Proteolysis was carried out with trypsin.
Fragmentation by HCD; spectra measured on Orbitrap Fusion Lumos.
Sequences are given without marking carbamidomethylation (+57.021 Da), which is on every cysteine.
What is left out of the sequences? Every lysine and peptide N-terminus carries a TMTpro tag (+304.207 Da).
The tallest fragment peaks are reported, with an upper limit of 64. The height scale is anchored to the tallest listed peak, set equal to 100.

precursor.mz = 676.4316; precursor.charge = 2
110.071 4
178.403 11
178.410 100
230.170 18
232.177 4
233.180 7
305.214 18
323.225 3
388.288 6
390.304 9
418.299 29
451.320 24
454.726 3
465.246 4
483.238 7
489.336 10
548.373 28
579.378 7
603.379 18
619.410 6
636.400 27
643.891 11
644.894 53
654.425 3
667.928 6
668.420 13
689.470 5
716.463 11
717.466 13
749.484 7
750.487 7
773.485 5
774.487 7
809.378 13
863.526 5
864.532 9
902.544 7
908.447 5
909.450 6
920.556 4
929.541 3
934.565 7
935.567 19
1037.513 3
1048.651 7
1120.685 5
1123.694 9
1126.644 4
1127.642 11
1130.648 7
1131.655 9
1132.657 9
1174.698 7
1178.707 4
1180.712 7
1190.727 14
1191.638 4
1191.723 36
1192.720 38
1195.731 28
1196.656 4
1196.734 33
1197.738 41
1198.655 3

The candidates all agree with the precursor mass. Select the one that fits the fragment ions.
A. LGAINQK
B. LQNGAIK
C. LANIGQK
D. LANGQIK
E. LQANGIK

C

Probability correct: 99%
Annotated peaks: 305.214 intact tag, 390.304 a1, 418.299 b1, 451.320 y1, 489.336 b2, 579.378 y2, 603.379 b3, 636.400 y3, 716.463 b4, 749.484 y4, 773.485 b5, 863.526 y5, 934.565 y6